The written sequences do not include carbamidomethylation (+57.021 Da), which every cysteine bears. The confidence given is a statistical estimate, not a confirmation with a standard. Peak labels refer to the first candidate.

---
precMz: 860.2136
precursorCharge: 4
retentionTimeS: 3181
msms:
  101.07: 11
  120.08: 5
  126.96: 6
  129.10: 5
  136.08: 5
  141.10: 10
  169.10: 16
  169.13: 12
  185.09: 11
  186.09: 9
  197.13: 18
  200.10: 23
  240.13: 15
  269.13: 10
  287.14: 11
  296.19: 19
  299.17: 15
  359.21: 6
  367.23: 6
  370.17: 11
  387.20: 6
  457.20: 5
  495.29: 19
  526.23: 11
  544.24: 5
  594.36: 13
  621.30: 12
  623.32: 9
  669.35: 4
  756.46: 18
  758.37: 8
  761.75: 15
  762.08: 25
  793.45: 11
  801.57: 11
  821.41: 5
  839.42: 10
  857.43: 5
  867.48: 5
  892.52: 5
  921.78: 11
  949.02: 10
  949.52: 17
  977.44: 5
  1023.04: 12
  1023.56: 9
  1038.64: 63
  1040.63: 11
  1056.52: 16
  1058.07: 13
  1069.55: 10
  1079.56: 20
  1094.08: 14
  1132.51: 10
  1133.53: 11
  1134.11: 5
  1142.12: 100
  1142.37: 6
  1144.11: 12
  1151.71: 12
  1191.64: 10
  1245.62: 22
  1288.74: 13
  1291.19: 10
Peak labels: y7 at 756.46 | y10 at 1038.64 | y11 at 1151.71 | y16++ at 867.48 | y17++ at 949.02 | y19++ at 1058.07 | y21++ at 1142.12 | y21+++ at 761.75 | y22++ at 1191.64 | y24++ at 1291.19 | b3 at 186.09 | b4 at 287.14 | b9 at 758.37 | b10 at 857.43 | b12 at 1056.52 | y1-H2O at 129.10 | y15-NH3++ at 793.45 | b4-H2O at 269.13 | b5-H2O at 370.17 | b6-H2O at 457.20 | b7-H2O at 544.24 | b10-H2O at 839.42 | internal-PA-CO at 141.10 | internal-PA at 169.10 | internal-PV-CO at 169.13 | internal-SP at 185.09 | internal-PV at 197.13 | internal-AQ at 200.10 | internal-PAA at 240.13 | internal-PVV at 296.19 | internal-VAQ at 299.17 | internal-PVVA at 367.23 | internal-PAAF at 387.20 | internal-PVVAQ at 495.29 | internal-PVVAQV at 594.36 | imm. Q at 101.07 | imm. F at 120.08 | imm. Y at 136.08 | y21+++ isotope at 762.08 | y17++ isotope at 949.52
Top hit: GGATTSSPVVAQVPAAFYMQSVHLPGKPQTLAVK
Confidence: 90%
Modified residues: none; Precursor error: +2.2 ppm; Protein match: Polyhomeotic-like protein 1 (PHC1, P78364); Neutral mass: 3436.825 Da; Order not shown by the fragments: G1-A3, T5-V9, A11-Q12, P14-A15, A16-F17, M19-H23, P25-K27, P28-K34

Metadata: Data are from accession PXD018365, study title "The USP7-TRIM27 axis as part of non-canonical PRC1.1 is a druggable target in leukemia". Organism: Homo sapiens. The study examines how the deubiquitinase USP7 and TRIM27 contribute to the non-canonical PRC1.1 Polycomb complex in leukemia cells. GFP-tagged Polycomb subunits or USP7 were pulled down from K562 nuclear extracts, and interactors were quantified label-free. Pull-downs compared USP7 inhibitor (P22077) treatment with DMSO vehicle. Recorded for this sample: strain: K562; genotype: expressing GFP-RING1B; treatment: vehicle (DMSO); extract: GFP-Trap pull-down. The digesting enzyme was trypsin. Recorded with HCD fragmentation (instrument: Q Exactive).